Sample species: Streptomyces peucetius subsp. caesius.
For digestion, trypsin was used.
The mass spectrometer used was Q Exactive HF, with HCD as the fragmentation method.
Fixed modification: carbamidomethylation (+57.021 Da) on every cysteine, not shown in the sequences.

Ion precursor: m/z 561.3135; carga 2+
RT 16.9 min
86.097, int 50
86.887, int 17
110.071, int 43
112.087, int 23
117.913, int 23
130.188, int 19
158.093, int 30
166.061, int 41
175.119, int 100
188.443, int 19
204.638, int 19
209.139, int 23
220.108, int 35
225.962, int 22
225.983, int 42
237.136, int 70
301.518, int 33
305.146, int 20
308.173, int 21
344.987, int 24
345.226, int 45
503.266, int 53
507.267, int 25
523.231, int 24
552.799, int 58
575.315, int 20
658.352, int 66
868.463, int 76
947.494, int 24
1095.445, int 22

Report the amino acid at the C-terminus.
R, that is, arginine.

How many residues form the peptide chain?
Residues: 10.

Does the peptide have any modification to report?
No, there is none to report.

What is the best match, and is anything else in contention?
VHARPSEGLR (almost certain, 99%)

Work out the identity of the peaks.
[(86.097, "imm. L/I"), (110.071, "imm. H"), (112.087, "imm. R-17"), (158.093, "y1-17"), (175.119, "y1"), (209.139, "a2"), (237.136, "b2"), (308.173, "b3"), (345.226, "y3"), (503.266, "y9-17(2+)"), (552.799, "prec-17(2+)"), (658.352, "y6"), (868.463, "y8-17")]

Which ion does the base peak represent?
m/z 175.119 is due to y1, that is, the last residue (R), charge 1+.